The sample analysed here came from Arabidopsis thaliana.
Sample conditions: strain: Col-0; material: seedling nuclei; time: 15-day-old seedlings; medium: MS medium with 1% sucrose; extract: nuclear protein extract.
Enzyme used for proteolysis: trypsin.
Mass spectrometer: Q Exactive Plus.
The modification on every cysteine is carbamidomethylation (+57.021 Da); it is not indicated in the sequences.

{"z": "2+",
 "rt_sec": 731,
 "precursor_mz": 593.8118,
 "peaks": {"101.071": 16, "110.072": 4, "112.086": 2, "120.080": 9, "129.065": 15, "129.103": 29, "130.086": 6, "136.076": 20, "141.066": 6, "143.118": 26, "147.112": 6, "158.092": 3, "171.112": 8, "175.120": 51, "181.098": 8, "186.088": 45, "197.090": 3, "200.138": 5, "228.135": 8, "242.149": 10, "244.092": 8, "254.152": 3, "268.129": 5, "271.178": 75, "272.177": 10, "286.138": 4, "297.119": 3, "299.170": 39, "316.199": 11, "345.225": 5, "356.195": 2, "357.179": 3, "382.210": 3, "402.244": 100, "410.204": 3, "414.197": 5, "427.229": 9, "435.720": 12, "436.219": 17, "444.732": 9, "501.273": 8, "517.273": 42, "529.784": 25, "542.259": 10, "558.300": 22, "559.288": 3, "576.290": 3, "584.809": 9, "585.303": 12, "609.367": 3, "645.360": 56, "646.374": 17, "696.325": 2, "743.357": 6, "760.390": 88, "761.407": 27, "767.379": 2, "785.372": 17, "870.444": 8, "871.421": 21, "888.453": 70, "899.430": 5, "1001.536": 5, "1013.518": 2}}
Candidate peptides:
1) AGGLQDKDGGIR - almost certain
Chemical formula: C48H83N17O18
Cleavages seen: 11 of 11
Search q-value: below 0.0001
Residues the ladder does not order: none
Matched peaks: 101.071 a2, 112.086 immonium R-NH3, 129.065 b2, 143.118 GL-CO internal, 158.092 a3, 171.112 GL internal, 175.120 y1, 186.088 b3, 228.135 GGL internal, 242.149 LQ internal, 244.092 QD internal, 271.178 y2-NH3, 299.170 b4, 345.225 y3, 356.195 GGLQ internal, 357.179 LQD internal, 402.244 y4, 410.204 b5-NH3, 414.197 GLQD internal, 427.229 b5, 435.720 y8-H2O(2+), 436.219 y8-NH3(2+), 444.732 y8(2+), 501.273 y9(2+), 517.273 y5, 529.784 y10(2+), 542.259 b6, 558.300 y11(2+), 584.809 p-H2O(2+), 585.303 p-NH3(2+), 645.360 y6, 743.357 y7-NH3, 760.390 y7, 767.379 b8-H2O, 785.372 b8, 870.444 y8-H2O, 871.421 y8-NH3, 888.453 y8, 899.430 b10, 1001.536 y9